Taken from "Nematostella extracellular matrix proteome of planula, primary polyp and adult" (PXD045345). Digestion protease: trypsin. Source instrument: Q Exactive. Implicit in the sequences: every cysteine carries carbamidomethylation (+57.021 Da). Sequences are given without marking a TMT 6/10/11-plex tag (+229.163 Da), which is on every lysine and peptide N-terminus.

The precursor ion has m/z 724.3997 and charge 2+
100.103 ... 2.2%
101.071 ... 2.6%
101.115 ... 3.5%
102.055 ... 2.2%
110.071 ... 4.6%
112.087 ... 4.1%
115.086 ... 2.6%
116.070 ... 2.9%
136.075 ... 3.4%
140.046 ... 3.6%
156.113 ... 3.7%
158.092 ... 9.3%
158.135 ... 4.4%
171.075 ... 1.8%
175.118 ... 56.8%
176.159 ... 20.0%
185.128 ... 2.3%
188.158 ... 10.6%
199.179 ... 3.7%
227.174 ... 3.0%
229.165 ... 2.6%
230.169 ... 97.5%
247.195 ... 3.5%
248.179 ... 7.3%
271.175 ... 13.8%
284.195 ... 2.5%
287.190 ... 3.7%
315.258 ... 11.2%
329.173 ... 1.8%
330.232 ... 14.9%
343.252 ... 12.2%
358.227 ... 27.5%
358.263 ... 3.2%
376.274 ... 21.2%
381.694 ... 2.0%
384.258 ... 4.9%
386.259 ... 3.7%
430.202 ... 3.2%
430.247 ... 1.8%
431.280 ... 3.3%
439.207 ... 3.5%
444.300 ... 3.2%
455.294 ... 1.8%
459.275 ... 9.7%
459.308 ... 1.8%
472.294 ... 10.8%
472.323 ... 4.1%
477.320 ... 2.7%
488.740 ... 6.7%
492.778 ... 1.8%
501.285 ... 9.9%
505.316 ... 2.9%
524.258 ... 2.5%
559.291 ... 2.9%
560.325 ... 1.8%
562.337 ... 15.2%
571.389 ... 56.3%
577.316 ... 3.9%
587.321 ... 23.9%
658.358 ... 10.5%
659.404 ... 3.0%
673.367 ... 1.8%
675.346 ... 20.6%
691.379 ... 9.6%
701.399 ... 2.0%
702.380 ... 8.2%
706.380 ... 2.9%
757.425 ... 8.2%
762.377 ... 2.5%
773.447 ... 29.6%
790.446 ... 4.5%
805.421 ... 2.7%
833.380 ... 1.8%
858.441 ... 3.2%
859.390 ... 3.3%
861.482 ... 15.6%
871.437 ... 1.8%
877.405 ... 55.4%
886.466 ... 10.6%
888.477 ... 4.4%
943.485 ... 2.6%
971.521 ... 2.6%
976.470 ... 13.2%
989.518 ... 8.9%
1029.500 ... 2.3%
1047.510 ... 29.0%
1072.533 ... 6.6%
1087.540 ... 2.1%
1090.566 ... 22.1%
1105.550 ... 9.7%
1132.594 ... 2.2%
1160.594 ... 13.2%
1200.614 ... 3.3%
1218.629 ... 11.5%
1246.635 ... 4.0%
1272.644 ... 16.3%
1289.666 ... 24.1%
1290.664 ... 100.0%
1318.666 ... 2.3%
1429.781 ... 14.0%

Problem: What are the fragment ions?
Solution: Q immonium 101.071 | R-NH3 immonium 112.087 | y1-NH3 158.092 | y1 175.118 | cleaved tag 230.169 | y2-NH3 271.175 | int. VAL 284.195 | a1 330.232 | b1 358.227 | y3-NH3 384.258 | a2 431.280 | y4-NH3 455.294 | b2 459.275 | y4 472.323 | b3 560.325 | y5 571.389 | b4 675.346 | b5 762.377 | y7 773.447 | b6-H2O 859.390 | b6 877.405 | y8 888.477 | b7 976.470 | y9 989.518 | b8-H2O 1029.500 | b8 1047.510 | y10 1090.566 | a9 1132.594 | b9 1160.594

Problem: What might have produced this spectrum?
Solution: QTTDSDVALLR
Estimated probability: 99%

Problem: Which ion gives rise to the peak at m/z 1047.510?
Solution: The ion b8 gives the peak at m/z 1047.510; it corresponds to the first 8 residues (QTTDSDVA), charge 1+.

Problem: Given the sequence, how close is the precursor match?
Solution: The theoretical value, m/z 724.4013, yields a relative error of -2.3 ppm.

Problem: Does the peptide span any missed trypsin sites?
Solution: No missed sites.